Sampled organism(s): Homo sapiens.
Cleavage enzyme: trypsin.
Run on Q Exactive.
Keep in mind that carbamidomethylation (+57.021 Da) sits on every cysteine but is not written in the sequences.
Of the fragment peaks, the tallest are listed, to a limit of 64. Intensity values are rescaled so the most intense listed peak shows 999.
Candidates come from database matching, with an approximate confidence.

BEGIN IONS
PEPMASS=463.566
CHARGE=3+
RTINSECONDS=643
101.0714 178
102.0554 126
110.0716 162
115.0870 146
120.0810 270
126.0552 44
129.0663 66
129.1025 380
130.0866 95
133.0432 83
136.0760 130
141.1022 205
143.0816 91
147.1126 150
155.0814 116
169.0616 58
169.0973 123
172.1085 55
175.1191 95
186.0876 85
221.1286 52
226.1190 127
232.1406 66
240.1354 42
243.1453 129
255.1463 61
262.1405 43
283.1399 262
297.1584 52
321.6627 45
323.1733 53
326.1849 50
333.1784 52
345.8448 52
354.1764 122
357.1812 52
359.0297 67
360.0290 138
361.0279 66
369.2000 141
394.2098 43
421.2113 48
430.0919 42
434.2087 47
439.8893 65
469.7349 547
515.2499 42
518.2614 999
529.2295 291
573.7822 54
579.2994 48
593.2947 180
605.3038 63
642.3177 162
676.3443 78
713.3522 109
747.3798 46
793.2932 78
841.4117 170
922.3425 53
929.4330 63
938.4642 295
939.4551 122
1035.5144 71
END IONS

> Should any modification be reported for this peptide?
The answer is no.

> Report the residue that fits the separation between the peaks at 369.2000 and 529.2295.
For a gap of 160.0295, the match is cysteine (C) with carbamidomethylation, with residue mass 160.0306.

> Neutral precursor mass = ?
The value is 1387.676 Da, the product of (m/z − 1.00728) and 3.

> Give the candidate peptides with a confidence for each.
APGQPPGAALCHGR, 0.99

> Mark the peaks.
518.2614: y10++; 469.7349: y9++; 938.4642: y9; 529.2295: y4; 283.1399: internal PGQ; 141.1022: a2; 101.0714: imm. Q; 841.4117: y8; 642.3177: y5; 110.0716: imm. H; 115.0870: internal AA-CO; 369.2000: y3; 226.1190: b3; 169.0973: b2; 354.1764: b4; 155.0814: internal PG; 713.3522: y6; 175.1191: y1; 143.0816: internal AA; 186.0876: internal GQ; 133.0432: imm. C(cam); 676.3443: b8; 1035.5144: y10; 232.1406: y2; 129.0663: internal GA; 439.8893: y13+++; 605.3038: b7; 573.7822: y11-NH3++; 323.1733: internal QPP; 357.1812: y6++; 297.1584: internal PGAA; 326.1849: a4; 421.2113: y8++; 434.2087: b5-NH3; 747.3798: b9; 321.6627: y5++; 394.2098: internal PPGAA